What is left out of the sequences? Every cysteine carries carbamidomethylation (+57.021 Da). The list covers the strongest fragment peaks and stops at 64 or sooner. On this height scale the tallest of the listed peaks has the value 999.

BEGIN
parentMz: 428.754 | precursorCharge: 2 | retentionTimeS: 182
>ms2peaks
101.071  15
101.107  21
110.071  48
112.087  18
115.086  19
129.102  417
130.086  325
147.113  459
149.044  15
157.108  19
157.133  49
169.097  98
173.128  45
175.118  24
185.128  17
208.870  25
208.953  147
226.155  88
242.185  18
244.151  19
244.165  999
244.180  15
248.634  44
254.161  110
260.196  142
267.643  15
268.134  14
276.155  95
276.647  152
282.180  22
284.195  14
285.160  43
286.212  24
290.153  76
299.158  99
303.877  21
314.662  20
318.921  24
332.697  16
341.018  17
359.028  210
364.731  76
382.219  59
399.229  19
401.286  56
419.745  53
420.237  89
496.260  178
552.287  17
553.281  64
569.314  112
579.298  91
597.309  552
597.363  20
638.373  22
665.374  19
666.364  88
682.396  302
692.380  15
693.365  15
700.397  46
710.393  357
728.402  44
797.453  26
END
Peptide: RPQNTLK (prob. 0.99)
Calculated monoisotopic mass: 855.4926 Da
Intensity explained: 57%
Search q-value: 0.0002
Taxon: Homo sapiens
Neutral mass: 855.493 Da
Order not fixed by the main ion series: none
Explained peaks:
y1	147.11
y2	260.20
y6	700.40
b2	254.16
b3	382.22
b4	496.26
b4++	248.63
b5	597.31
b5++	299.16
b6	710.39
y1-H2O	129.10
y1-NH3	130.09
y2-H2O	242.19
b5-H2O	579.30
b5-H2O++	290.15
b6-H2O	692.38
b6-NH3	693.37
a5	569.31
a6	682.40
precursor-H2O++	419.75
precursor-NH3++	420.24
Imm-Q	101.07
Imm-K	101.11
Imm-R-NH3	112.09

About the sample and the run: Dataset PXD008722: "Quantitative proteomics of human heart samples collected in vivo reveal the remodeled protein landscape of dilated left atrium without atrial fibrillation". The specimen is from Homo sapiens. The sample: material: right atrium biopsy; clinical group: mitral valve regurgitation; fraction: 11. Proteolysis was carried out with trypsin. These are HCD spectra acquired on Q Exactive.